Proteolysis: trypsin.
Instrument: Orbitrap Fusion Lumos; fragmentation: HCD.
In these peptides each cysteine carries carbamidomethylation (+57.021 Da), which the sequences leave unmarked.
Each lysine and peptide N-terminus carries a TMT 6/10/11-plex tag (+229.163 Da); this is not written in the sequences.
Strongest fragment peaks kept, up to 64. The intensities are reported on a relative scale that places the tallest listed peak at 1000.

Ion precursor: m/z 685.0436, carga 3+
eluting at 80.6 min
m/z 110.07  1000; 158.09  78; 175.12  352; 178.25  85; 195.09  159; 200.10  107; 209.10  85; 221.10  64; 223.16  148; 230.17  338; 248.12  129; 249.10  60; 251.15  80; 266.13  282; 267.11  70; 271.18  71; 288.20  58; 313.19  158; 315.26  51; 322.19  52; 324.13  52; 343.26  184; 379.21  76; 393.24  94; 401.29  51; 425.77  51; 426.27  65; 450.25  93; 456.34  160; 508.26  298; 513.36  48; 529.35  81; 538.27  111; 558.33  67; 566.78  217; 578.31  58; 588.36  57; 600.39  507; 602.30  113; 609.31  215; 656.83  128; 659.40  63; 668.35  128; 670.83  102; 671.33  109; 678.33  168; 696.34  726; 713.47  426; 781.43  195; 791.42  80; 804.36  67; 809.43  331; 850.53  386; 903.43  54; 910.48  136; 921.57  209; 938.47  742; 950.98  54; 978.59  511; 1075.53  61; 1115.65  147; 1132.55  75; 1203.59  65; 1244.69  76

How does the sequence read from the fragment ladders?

Precursor (3+) at m/z 685.0436: neutral mass 2052.109 Da.

y-ion series, C-terminus onward, starting at 19.018 (water plus a proton):
y1 175.12: +156.10 = R
y2 288.20: +113.08 = L/I
y3 401.29: +113.09 = L/I
y4 529.35: +128.06 = Q
y5 600.39: +71.04 = A
y6 713.47: +113.08 = L/I
y7 850.53: +137.06 = H
y8 921.57: +71.04 = A
y9 978.59: +57.02 = G
y10 1115.65: +137.06 = H
y11 1244.69: +129.04 = E
Beyond the last y ion, up to the whole peptide (MH+): 808.43 = unidentified residues

b ions in order from the N-terminus, measured from a proton (1.007):
b1 393.24: +392.23 = Y with the terminal +229.16
b2 508.26: +115.02 = D
b3 609.31: +101.05 = T
b4 696.34: +87.03 = S
b5 809.43: +113.09 = L/I
b6 938.47: +129.04 = E
b7 1075.53: +137.06 = H
b8 1132.55: +57.02 = G
b9 1203.59: +71.04 = A

The matched sequence, YDTSIEHGAHIAQLLR, has a theoretical mass of 2052.096 Da. The mass differences alone cannot distinguish L from I.

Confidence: almost certain
Fragment annotation:
- 110.07: immonium H
- 938.47: b6+
- 696.34: b4+
- 978.59: y9+
- 600.39: y5+
- 713.47: y6+
- 850.53: y7+
- 175.12: y1+
- 230.17: whole tag
- 809.43: b5+
- 508.26: b2+
- 266.13: HGA internal
- 566.78: b8++
- 609.31: b3+
- 921.57: y8+
- 781.43: a5+
- 678.33: b4-H2O+
- 195.09: HG internal
- 313.19: IAQ internal
- 223.16: HI-CO internal
- 1115.65: y10+
- 910.48: a6+
- 668.35: a4+
- 602.30: b9++
- 538.27: b7++
- 671.33: b10++ 13C
- 200.10: AQ internal
- 670.83: b10++
- 393.24: b1+
- 450.25: HIAQ internal
- 209.10: AH internal
- 529.35: y4+
- 251.15: HI internal
- 791.42: b5-H2O+
- 158.09: y1-NH3+
- 379.21: GAHI internal
- 1244.69: y11+
- 1132.55: b8+
- 271.18: y2-NH3+
- 267.11: EH internal
- 558.33: y10++
- 1203.59: b9+
- 426.27: IAQL internal
- 1075.53: b7+
- 249.10: EH-H2O internal
- 288.20: y2+
- 324.13: EHG internal
- 322.19: AHI internal
- 425.77: y7++
- 401.29: y3+